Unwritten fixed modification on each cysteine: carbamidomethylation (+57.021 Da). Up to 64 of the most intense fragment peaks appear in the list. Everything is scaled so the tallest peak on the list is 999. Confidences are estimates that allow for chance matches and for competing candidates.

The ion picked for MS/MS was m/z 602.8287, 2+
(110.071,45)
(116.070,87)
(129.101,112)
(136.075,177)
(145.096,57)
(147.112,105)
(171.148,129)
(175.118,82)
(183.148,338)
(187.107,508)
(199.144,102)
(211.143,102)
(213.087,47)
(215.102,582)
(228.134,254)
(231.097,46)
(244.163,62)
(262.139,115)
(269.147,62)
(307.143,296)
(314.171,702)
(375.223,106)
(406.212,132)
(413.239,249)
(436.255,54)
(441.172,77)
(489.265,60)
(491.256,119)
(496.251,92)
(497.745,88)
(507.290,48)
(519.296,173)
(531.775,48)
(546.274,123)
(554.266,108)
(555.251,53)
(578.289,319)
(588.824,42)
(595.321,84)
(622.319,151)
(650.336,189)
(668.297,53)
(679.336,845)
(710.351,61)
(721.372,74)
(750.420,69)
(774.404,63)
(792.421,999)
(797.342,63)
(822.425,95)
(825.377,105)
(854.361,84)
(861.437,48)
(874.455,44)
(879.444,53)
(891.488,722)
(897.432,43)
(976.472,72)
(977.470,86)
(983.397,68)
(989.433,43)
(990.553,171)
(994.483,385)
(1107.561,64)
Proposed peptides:
* DVVVLTSSQTR, probability 99%
Mods: none
Calculated mass: 1203.6459 Da
Precursor mass error: -2.5 ppm
Explained intensity: 53%
Bond coverage: 7 of 10
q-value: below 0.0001
Source protein: Retinol-binding protein 3 (RBP3, P10745)
Neutral mass: 1203.643 Da
Fragment annotation: 792.421 -> y7, 679.336 -> y6, 891.488 -> y8, 314.171 -> b3, 215.102 -> b2, 187.107 -> a2, 578.289 -> y5, 413.239 -> b4, 990.553 -> y9, 171.148 -> int(VV-CO), 491.256 -> y4, 199.144 -> int(VV), 175.118 -> y1, 774.404 -> y7-H2O, 874.455 -> y8-NH3

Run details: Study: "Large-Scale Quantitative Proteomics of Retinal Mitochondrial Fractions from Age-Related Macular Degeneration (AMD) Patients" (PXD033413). Organism: Homo sapiens. RPE pellets freeze/thawed, differential centrifugation to organelle-enriched fraction; surfactant cocktail extraction, precipitation, on-pellet tryptic digestion; nano-LC (65 cm C18, 180 min) Orbitrap Fusion Lumos DDA, HCD, 240k MS1 (IonStar label-free). Digestion was done with trypsin. These spectra were measured on Orbitrap Fusion Lumos.